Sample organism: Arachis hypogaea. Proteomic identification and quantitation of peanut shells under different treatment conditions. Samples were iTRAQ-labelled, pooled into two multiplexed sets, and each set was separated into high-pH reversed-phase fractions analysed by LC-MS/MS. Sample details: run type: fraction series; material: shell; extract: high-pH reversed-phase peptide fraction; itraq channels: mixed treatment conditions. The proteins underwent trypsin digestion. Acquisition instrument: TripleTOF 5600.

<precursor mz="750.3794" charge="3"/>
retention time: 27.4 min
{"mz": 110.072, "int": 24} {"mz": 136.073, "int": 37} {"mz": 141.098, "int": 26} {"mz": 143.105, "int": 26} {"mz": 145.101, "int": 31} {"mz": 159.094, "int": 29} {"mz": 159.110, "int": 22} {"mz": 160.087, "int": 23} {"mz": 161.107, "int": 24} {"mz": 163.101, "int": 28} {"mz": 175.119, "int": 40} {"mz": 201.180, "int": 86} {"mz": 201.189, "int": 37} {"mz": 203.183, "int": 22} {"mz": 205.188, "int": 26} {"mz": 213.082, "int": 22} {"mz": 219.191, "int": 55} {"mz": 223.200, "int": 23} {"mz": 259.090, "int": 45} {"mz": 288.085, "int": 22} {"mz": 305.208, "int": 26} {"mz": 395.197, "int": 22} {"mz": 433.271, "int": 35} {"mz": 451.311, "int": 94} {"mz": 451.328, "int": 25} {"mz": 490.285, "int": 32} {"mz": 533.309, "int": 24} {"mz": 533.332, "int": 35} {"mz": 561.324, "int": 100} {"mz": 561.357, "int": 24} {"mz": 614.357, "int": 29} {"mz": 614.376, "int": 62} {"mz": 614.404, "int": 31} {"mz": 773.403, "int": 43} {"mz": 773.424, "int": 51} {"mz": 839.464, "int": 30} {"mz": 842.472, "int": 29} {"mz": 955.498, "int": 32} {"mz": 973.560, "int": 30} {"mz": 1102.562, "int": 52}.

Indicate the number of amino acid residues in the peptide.
Residues: 15.

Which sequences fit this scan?
(+304.21)-QGAPDLSEFGDDVYK(+304.21) (0.99)

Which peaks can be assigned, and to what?
136.073 [Y immonium] | 305.208 [whole tag] | 433.271 [b1+] | 451.311 [y1+] | 490.285 [b2+] | 533.332 [a3+] | 561.324 [b3+] | 614.376 [y2+] | 773.403 [b5+] | 955.498 [b7-H2O+] | 1102.562 [b8+]

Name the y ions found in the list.
y1 and y2.

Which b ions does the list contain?
b1, b2, b3, b5 and b8.